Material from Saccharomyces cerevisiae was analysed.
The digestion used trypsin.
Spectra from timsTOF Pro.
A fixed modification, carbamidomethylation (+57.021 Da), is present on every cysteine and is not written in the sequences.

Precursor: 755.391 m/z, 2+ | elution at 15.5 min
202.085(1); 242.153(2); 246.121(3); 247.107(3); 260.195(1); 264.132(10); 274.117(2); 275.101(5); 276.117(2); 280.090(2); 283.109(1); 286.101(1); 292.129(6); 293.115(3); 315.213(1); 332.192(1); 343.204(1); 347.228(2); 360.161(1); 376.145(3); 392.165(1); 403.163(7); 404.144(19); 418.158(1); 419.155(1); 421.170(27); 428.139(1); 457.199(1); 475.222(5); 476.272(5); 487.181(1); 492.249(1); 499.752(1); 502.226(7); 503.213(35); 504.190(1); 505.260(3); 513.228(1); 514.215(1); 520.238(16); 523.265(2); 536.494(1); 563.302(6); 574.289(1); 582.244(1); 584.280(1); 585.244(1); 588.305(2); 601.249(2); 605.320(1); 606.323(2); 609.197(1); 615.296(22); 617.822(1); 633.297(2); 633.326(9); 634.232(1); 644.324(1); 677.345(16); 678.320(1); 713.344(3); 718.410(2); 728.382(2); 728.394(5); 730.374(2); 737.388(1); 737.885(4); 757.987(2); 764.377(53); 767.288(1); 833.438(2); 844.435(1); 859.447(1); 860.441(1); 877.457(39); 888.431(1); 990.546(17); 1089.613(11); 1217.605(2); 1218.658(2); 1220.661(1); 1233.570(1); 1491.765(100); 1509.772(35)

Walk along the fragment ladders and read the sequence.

Precursor m/z 755.391 at 2+ works out to 1508.767 Da neutral mass.

The y series is read from the C-terminus and starts from water plus a proton (19.018):
y2 260.195: +241.177 = a gap that may be K + L/I (this step gives no order)
y3 347.228: +87.033 = S
y4 476.272: +129.044 = E
y5 563.302: +87.030 = S
y6 677.345: +114.043 = N
y7 764.377: +87.032 = S
y8 877.457: +113.080 = L/I
y9 990.546: +113.089 = L/I
y10 1089.613: +99.067 = V
y11 1218.658: +129.045 = E
The last y ion falls 291.12 short of MH+, which corresponds to a gap that may be Q + Y (this step gives no order)

We read the b series from the N-terminus, starting from a proton (1.007):
b2 292.129: +291.122 = a gap that may be Q + Y (this step gives no order)
b3 421.170: +129.041 = E
b4 520.238: +99.068 = V
b5 633.326: +113.088 = L/I
b7 833.438: +200.112 = a gap that may be L/I + S, or T + V (this step gives no order)

So far the sequence reads <gap 291.122>EVLLSNSES<gap 241.177>, with masses in place of the unread parts. Read L as L or I.

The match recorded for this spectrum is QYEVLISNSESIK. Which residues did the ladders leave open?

Gap 291.122 -> QY (291.122)
Gap 241.177 -> IK (241.179)
Peptide mass: 1508.772 Da (calculated).

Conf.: 99%
Explained peaks: 764.377 is y7; 877.457 is y8; 503.213 is b4-NH3; 1509.772 is p; 421.170 is b3; 404.144 is b3-NH3; 990.546 is y9; 677.345 is y6; 520.238 is b4; 1089.613 is y10; 264.132 is a2; 633.326 is b5; 502.226 is b4-H2O; 403.163 is b3-H2O; 563.302 is y5; 292.129 is b2; 476.272 is y4; 728.394 is b6-H2O; 275.101 is b2-NH3; 293.115 is int. YE; 833.438 is b7; 347.228 is y3; 1218.658 is y11; 274.117 is b2-H2O; 260.195 is y2; 860.441 is y8-NH3; 418.158 is int. SNSE; 1233.570 is b11-NH3; 859.447 is y8-H2O